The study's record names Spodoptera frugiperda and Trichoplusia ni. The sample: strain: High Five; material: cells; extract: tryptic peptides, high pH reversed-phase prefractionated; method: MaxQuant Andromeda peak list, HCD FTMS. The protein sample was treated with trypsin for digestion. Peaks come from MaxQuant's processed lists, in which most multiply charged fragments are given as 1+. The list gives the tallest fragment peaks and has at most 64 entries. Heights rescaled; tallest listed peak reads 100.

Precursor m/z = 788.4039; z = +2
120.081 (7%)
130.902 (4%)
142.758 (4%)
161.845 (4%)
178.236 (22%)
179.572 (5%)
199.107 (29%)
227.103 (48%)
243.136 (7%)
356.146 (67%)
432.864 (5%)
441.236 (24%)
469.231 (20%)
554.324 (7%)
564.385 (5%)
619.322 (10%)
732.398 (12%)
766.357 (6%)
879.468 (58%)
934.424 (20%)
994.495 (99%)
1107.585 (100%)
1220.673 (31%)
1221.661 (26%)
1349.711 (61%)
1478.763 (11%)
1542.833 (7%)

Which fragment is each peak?
619.322 [y6], 732.398 [y7], 879.468 [y8], 994.495 [y9], 1107.585 [y10], 1220.673 [y11], 1349.711 [y12], 1478.763 [y13], 227.103 [b2], 356.146 [b3], 469.231 [b4], 199.107 [a2], 441.236 [a4], 243.136 [internal-EI], 120.081 [imm. F]

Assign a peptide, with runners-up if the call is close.
PEEILDFLNATSAR
Confidence in the match: near certain, 99%

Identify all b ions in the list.
b2, b3 and b4.

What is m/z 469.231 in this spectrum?
mz=469.231; ion=b4; description=the first 4 residues (PEEI), charge 1+

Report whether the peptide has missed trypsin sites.
Zero missed sites.

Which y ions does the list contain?
y6, y7, y8, y9, y10, y11, y12 and y13.